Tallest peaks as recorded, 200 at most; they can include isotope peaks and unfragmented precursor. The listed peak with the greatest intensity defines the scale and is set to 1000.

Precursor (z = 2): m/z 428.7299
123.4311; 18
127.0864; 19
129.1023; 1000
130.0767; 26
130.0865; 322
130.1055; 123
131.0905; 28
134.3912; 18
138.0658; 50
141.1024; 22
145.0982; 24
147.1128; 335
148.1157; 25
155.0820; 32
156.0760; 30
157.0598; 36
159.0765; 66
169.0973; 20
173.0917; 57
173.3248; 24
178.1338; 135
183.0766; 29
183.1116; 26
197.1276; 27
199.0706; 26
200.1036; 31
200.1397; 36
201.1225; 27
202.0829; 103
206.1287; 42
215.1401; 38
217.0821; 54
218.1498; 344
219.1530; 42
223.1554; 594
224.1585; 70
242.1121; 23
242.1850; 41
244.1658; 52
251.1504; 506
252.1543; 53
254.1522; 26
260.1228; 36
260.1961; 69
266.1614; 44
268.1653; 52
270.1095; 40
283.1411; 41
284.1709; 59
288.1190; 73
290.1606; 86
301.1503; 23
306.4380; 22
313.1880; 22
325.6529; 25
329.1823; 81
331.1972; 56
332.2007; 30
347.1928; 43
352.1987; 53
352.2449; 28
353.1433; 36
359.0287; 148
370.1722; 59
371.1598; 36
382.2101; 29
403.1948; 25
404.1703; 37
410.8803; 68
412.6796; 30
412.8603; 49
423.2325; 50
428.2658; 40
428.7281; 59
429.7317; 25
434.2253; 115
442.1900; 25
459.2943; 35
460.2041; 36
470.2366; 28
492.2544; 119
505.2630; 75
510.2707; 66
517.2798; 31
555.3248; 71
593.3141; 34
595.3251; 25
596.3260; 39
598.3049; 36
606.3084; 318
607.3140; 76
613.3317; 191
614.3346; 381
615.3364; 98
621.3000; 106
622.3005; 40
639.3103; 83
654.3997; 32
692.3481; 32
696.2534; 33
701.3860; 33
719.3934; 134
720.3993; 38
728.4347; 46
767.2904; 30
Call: HLTASEAK
Chance of being right: 0.99
Molecular formula: C36H61N11O13
Monoisotopic mass: 855.4450 Da
Error: +0.3 ppm
Bond coverage: 7 of 7
Taxon: Homo sapiens
Residues whose order the peaks leave open: none
Peak annotations: 147.1128 y1, 218.1498 y2, 347.1928 y3, 434.2253 y4, 505.2630 y5, 606.3084 y6, 719.3934 y7, 251.1504 b2, 352.1987 b3, 423.2325 b4, 510.2707 b5, 639.3103 b6, 129.1023 y1-H2O, 130.0865 y1-NH3, 200.1397 y2-H2O, 201.1225 y2-NH3, 329.1823 y3-H2O, 701.3860 y7-H2O, 492.2544 b5-H2O, 621.3000 b6-H2O, 223.1554 a2, 428.7281 precursor++, 145.0982 int TA-CO, 155.0820 int TA-H2O, 159.0765 int AS, 173.0917 int TA, 197.1276 int LT-H2O, 199.0706 int SE-H2O, 215.1401 int LT, 217.0821 int SE, 242.1121 int TAS-H2O, 260.1228 int TAS, 270.1095 int ASE-H2O, 288.1190 int ASE, 130.1055 y1-H2O 13C, 131.0905 y1-NH3 13C, 148.1157 y1 13C, 219.1530 y2 13C, 224.1585 a2 13C, 252.1543 b2 13C, 607.3140 y6 13C, 622.3005 b6-H2O 13C, 720.3993 y7 13C

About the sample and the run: Biological source: Homo sapiens. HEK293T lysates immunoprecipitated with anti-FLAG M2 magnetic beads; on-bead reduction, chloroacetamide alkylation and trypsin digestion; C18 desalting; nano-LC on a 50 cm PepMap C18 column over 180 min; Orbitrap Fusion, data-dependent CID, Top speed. Conditions of this sample: strain: HEK293T; material: cells; genotype: 3x-FLAG-viperin overexpression; treatment: anti-FLAG pull-down; extract: anti-FLAG immunoprecipitation. Proteins were digested with trypsin. Which instrument and fragmentation? Orbitrap Fusion and HCD.